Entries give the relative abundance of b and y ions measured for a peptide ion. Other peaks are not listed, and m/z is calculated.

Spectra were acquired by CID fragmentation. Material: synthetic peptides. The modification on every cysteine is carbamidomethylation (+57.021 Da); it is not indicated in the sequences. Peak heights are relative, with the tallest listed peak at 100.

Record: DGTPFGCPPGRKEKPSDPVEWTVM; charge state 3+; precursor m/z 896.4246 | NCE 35
add_peak(274.103, 6) b3+
add_peak(350.174, 3) y3+
add_peak(371.156, 2) b4+
add_peak(518.225, 5) b5+
add_peak(536.254, 8) y4+
add_peak(575.246, 2) b6+
add_peak(635.803, 2) b12++
add_peak(644.816, 2) y11++
add_peak(665.296, 4) y5+
add_peak(700.325, 6) b13++
add_peak(709.337, 4) y12++
add_peak(735.277, 6) b7+
add_peak(764.365, 18) y6+
add_peak(764.372, 18) b14++
add_peak(773.385, 7) y13++
add_peak(812.899, 9) b15++
add_peak(832.329, 25) b8+
add_peak(856.415, 20) b16++
add_peak(861.417, 43) y7+
add_peak(913.928, 91) b17++
add_peak(928.472, 4) y16++
add_peak(929.382, 1) b9+
add_peak(962.455, 4) b18++
add_peak(976.999, 50) y17++
add_peak(986.404, 2) b10+
add_peak(1011.989, 37) b19++
add_peak(1057.014, 7) y18++
add_peak(1063.476, 1) y9+
add_peak(1076.510, 77) b20++
add_peak(1085.525, 31) y19++
add_peak(1142.505, 4) b11+
add_peak(1159.059, 21) y20++
add_peak(1160.529, 16) y10+
add_peak(1169.550, 68) b21++
add_peak(1207.585, 100) y21++
add_peak(1220.073, 80) b22++
add_peak(1269.608, 28) b23++
add_peak(1270.600, 18) b12+
add_peak(1286.620, 1) y23++
add_peak(1288.624, 3) y11+
add_peak(1399.642, 2) b13+
add_peak(1417.667, 2) y12+
add_peak(1527.737, 1) b14+
add_peak(1545.762, 1) y13+
add_peak(1624.790, 1) b15+
add_peak(1711.822, 1) b16+
add_peak(1826.849, 1) b17+
add_peak(1923.902, 1) b18+
add_peak(1952.990, 1) y17+

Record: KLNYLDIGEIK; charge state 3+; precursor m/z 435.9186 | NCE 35
add_peak(147.113, 2) y1+
add_peak(195.123, 1) y3++
add_peak(223.634, 1) y4++
add_peak(242.186, 2) b2+
add_peak(260.150, 6) b4++
add_peak(260.197, 6) y2+
add_peak(280.176, 34) y5++
add_peak(316.692, 68) b5++
add_peak(337.690, 22) y6++
add_peak(356.229, 6) b3+
add_peak(374.205, 25) b6++
add_peak(389.239, 5) y3+
add_peak(394.232, 3) y7++
add_peak(430.747, 4) b7++
add_peak(446.261, 100) y4+
add_peak(459.258, 5) b8++
add_peak(475.763, 3) y8++
add_peak(519.293, 69) b4+
add_peak(523.779, 3) b9++
add_peak(532.785, 3) y9++
add_peak(559.345, 31) y5+
add_peak(580.322, 3) b10++
add_peak(589.327, 3) y10++
add_peak(632.377, 16) b5+
add_peak(674.372, 92) y6+
add_peak(747.404, 72) b6+
add_peak(860.488, 1) b7+
add_peak(1046.552, 1) b9+

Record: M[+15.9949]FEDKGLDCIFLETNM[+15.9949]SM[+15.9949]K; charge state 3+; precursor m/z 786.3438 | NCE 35
add_peak(294.148, 4) y2+
add_peak(295.111, 3) b2+
add_peak(334.141, 1) b5++
add_peak(372.157, 3) y6++
add_peak(381.180, 16) y3+
add_peak(419.194, 2) b7++
add_peak(424.154, 7) b3+
add_peak(436.678, 2) y7++
add_peak(493.220, 7) y8++
add_peak(528.216, 21) y4+
add_peak(539.181, 7) b4+
add_peak(556.723, 23) b9++
add_peak(566.754, 16) y9++
add_peak(613.265, 29) b10++
add_peak(623.296, 10) y10++
add_peak(642.259, 37) y5+
add_peak(667.276, 10) b5+
add_peak(686.799, 79) b11++
add_peak(703.312, 16) y11++
add_peak(743.306, 100) y6+
add_peak(743.341, 100) b12++
add_peak(807.863, 33) b13++
add_peak(817.367, 6) y13++
add_peak(837.381, 13) b7+
add_peak(845.878, 2) y14++
add_peak(858.386, 33) b14++
add_peak(872.349, 55) y7+
add_peak(909.925, 4) y15++
add_peak(915.408, 11) b15++
add_peak(952.408, 10) b8+
add_peak(967.439, 15) y16++
add_peak(985.433, 30) y8+
add_peak(988.926, 42) b16++
add_peak(1031.960, 7) y17++
add_peak(1105.959, 51) b18++
add_peak(1112.439, 11) b9+
add_peak(1132.501, 23) y9+
add_peak(1225.523, 28) b10+
add_peak(1245.585, 1) y10+
add_peak(1372.591, 9) b11+
add_peak(1405.616, 1) y11+
add_peak(1485.675, 3) b12+
add_peak(1614.718, 1) b13+

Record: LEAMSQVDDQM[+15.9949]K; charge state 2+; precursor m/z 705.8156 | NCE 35
add_peak(243.134, 24) b2+
add_peak(294.148, 6) y2+
add_peak(314.171, 41) b3+
add_peak(376.168, 1) y6++
add_peak(422.207, 10) y3+
add_peak(440.197, 2) y7++
add_peak(445.212, 14) b4+
add_peak(483.713, 6) y8++
add_peak(532.244, 7) b5+
add_peak(537.234, 30) y4+
add_peak(549.234, 6) y9++
add_peak(584.752, 42) y10++
add_peak(649.274, 6) y11++
add_peak(652.261, 77) y5+
add_peak(660.302, 20) b6+
add_peak(751.329, 57) y6+
add_peak(759.371, 28) b7+
add_peak(874.398, 19) b8+
add_peak(879.388, 27) y7+
add_peak(966.420, 100) y8+
add_peak(989.424, 17) b9+
add_peak(1097.460, 30) y9+
add_peak(1117.483, 6) b10+
add_peak(1168.497, 46) y10+
add_peak(1264.518, 9) b11+
add_peak(1297.540, 1) y11+

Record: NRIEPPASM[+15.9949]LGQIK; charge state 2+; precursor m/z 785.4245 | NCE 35
add_peak(260.197, 4) y2+
add_peak(271.151, 8) b2+
add_peak(384.235, 4) b3+
add_peak(388.255, 3) y3+
add_peak(432.236, 1) y8++
add_peak(433.230, 1) b8++
add_peak(445.277, 6) y4+
add_peak(480.763, 1) y9++
add_peak(506.748, 2) b9++
add_peak(513.278, 100) b4+
add_peak(529.289, 1) y10++
add_peak(558.361, 5) y5+
add_peak(563.290, 3) b10++
add_peak(591.800, 5) b11++
add_peak(610.331, 3) b5+
add_peak(705.396, 2) y6+
add_peak(707.383, 2) b6+
add_peak(712.372, 20) b13++
add_peak(728.403, 11) y13++
add_peak(778.421, 12) b7+
add_peak(792.428, 2) y7+
add_peak(863.466, 1) y8+
add_peak(865.453, 5) b8+
add_peak(960.518, 3) y9+
add_peak(1012.488, 9) b9+
add_peak(1057.571, 66) y10+
add_peak(1125.572, 6) b10+
add_peak(1182.594, 7) b11+
add_peak(1186.614, 3) y11+
add_peak(1299.698, 4) y12+
add_peak(1310.652, 10) b12+
add_peak(1423.736, 7) b13+

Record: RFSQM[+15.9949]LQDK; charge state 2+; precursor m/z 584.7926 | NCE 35
add_peak(252.145, 1) y4++
add_peak(260.137, 1) b4++
add_peak(262.140, 47) y2+
add_peak(304.177, 7) b2+
add_peak(333.655, 14) b5++
add_peak(390.197, 17) b6++
add_peak(390.198, 17) y3+
add_peak(391.209, 10) b3+
add_peak(433.208, 1) y7++
add_peak(454.226, 5) b7++
add_peak(503.282, 23) y4+
add_peak(506.742, 7) y8++
add_peak(519.267, 35) b4+
add_peak(650.318, 12) y5+
add_peak(666.303, 36) b5+
add_peak(778.376, 4) y6+
add_peak(779.387, 54) b6+
add_peak(865.408, 7) y7+
add_peak(907.445, 100) b7+
add_peak(1012.477, 8) y8+
add_peak(1022.472, 96) b8+

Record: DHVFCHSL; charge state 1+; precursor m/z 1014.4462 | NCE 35
add_peak(352.162, 9) b3+
add_peak(356.193, 7) y3+
add_peak(499.230, 11) b4+
add_peak(516.224, 21) y4+
add_peak(659.261, 32) b5+
add_peak(663.292, 36) y5+
add_peak(762.360, 26) y6+
add_peak(796.320, 56) b6+
add_peak(883.352, 60) b7+
add_peak(899.419, 100) y7+

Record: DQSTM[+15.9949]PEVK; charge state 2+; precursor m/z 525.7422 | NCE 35
add_peak(147.113, 1) y1+
add_peak(244.093, 38) b2+
add_peak(246.181, 8) y2+
add_peak(310.160, 1) y5++
add_peak(331.125, 7) b3+
add_peak(360.683, 6) y6++
add_peak(375.224, 1) y3+
add_peak(404.199, 15) y7++
add_peak(432.173, 25) b4+
add_peak(468.229, 60) y8++
add_peak(472.277, 65) y4+
add_peak(579.208, 19) b5+
add_peak(619.312, 19) y5+
add_peak(676.261, 3) b6+
add_peak(720.360, 29) y6+
add_peak(805.303, 8) b7+
add_peak(807.392, 100) y7+
add_peak(904.372, 24) b8+

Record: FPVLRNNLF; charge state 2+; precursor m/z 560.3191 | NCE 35
add_peak(166.086, 8) y1+
add_peak(245.128, 18) b2+
add_peak(279.170, 9) y2+
add_peak(307.195, 1) b5++
add_peak(344.197, 10) b3+
add_peak(364.216, 1) b6++
add_peak(393.213, 1) y3+
add_peak(421.238, 17) b7++
add_peak(438.259, 6) y7++
add_peak(457.281, 7) b4+
add_peak(477.780, 78) b8++
add_peak(486.785, 100) y8++
add_peak(507.256, 2) y4+
add_peak(613.382, 12) b5+
add_peak(663.357, 22) y5+
add_peak(727.425, 4) b6+
add_peak(776.441, 39) y6+
add_peak(841.468, 20) b7+
add_peak(875.510, 45) y7+
add_peak(954.552, 14) b8+
add_peak(972.562, 10) y8+

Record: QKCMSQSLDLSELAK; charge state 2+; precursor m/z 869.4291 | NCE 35
add_peak(257.161, 2) b2+
add_peak(331.234, 12) y3+
add_peak(388.213, 1) y7++
add_peak(417.191, 8) b3+
add_peak(460.277, 10) y4+
add_peak(482.223, 1) b8++
add_peak(488.271, 1) y9++
add_peak(547.309, 42) y5+
add_peak(548.232, 11) b4+
add_peak(552.301, 6) y10++
add_peak(596.278, 2) b10++
add_peak(635.264, 13) b5+
add_peak(639.794, 7) b11++
add_peak(660.393, 100) y6+
add_peak(661.337, 25) y12++
add_peak(704.316, 14) b12++
add_peak(741.352, 20) y13++
add_peak(760.858, 15) b13++
add_peak(763.323, 15) b6+
add_peak(775.420, 70) y7+
add_peak(796.376, 43) b14++
add_peak(805.400, 88) y14++
add_peak(850.355, 3) b7+
add_peak(888.504, 32) y8+
add_peak(963.439, 11) b8+
add_peak(975.536, 97) y9+
add_peak(1078.466, 41) b9+
add_peak(1103.594, 37) y10+
add_peak(1190.626, 86) y11+
add_peak(1191.550, 44) b10+
add_peak(1278.582, 8) b11+
add_peak(1321.667, 49) y12+
add_peak(1407.624, 6) b12+
add_peak(1481.697, 85) y13+
add_peak(1520.708, 10) b13+
add_peak(1591.745, 8) b14+
add_peak(1609.792, 2) y14+

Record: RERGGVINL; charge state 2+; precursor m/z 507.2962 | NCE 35
add_peak(246.145, 5) y2+
add_peak(250.140, 1) b4++
add_peak(278.651, 1) b5++
add_peak(286.151, 10) b2+
add_peak(328.185, 5) b6++
add_peak(359.229, 1) y3+
add_peak(384.727, 14) b7++
add_peak(442.252, 100) b3+
add_peak(458.297, 1) y4+
add_peak(499.274, 17) b4+
add_peak(556.295, 1) b5+
add_peak(572.340, 1) y6+
add_peak(655.363, 1) b6+
add_peak(728.441, 12) y7+
add_peak(768.448, 2) b7+
add_peak(857.484, 3) y8+
add_peak(882.490, 1) b8+

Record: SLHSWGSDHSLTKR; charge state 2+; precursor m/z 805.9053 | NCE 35
add_peak(303.214, 2) y2+
add_peak(338.182, 12) b3+
add_peak(378.177, 1) b7++
add_peak(404.262, 7) y3+
add_peak(425.214, 14) b4+
add_peak(472.251, 1) y8++
add_peak(500.762, 1) y9++
add_peak(504.220, 1) b9++
add_peak(517.346, 4) y4+
add_peak(604.278, 10) b11++
add_peak(604.378, 10) y5+
add_peak(611.294, 7) b5+
add_peak(637.318, 14) y11++
add_peak(654.802, 1) b12++
add_peak(668.315, 6) b6+
add_peak(705.847, 65) y12++
add_peak(718.849, 3) b13++
add_peak(741.437, 100) y6+
add_peak(755.347, 3) b7+
add_peak(762.389, 7) y13++
add_peak(856.464, 6) y7+
add_peak(870.374, 41) b8+
add_peak(943.496, 12) y8+
add_peak(1000.517, 53) y9+
add_peak(1007.433, 6) b9+
add_peak(1094.465, 3) b10+
add_peak(1186.596, 40) y10+
add_peak(1207.549, 4) b11+
add_peak(1273.628, 35) y11+
add_peak(1308.597, 2) b12+
add_peak(1410.687, 1) y12+
add_peak(1436.692, 10) b13+
add_peak(1523.771, 1) y13+